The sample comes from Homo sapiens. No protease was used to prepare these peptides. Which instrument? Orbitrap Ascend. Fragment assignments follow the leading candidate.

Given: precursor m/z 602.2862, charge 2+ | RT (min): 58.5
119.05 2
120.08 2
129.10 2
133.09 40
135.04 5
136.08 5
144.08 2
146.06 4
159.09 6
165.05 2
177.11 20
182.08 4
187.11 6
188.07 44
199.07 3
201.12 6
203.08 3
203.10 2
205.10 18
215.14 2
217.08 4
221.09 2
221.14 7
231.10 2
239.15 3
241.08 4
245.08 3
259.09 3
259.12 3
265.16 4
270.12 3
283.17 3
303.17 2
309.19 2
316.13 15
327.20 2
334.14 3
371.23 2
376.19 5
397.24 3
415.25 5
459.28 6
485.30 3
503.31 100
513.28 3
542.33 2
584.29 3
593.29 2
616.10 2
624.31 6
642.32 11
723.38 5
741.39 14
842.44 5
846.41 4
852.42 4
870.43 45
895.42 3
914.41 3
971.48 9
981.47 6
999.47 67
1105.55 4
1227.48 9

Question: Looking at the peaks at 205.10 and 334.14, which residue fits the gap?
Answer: A difference of 129.04 is observed; it matches glutamate (E), residue mass 129.04.

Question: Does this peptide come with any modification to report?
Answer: No, there is none to report.

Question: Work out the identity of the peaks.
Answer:
- y1 +W, 205.10
- y2 +E, 334.14
- b4, 513.28
- b5 +E, 642.32
- b6 +V, 741.39
- b7 +E, 870.43
- b8 +E, 999.47
- y2-H2O, 316.13
- b5-H2O, 624.31
- b6-H2O, 723.38
- b7-H2O, 852.42
- b8-H2O, 981.47
- a2, 201.12
- a7, 842.44
- a8, 971.48
- precursor-H2O++, 593.29
- immonium W, 159.09

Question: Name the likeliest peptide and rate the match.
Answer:
* EVRQEVEEW | almost certain, 99%

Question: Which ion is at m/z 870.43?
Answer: The peak at m/z 870.43 belongs to b7, i.e. the first 7 residues (EVRQEVE), charge 1+.

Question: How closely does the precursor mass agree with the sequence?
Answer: +0.9 ppm, based on a calculated m/z of 602.2857.

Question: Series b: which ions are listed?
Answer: b4, b5, b6, b7 and b8.

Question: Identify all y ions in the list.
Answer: y1 and y2.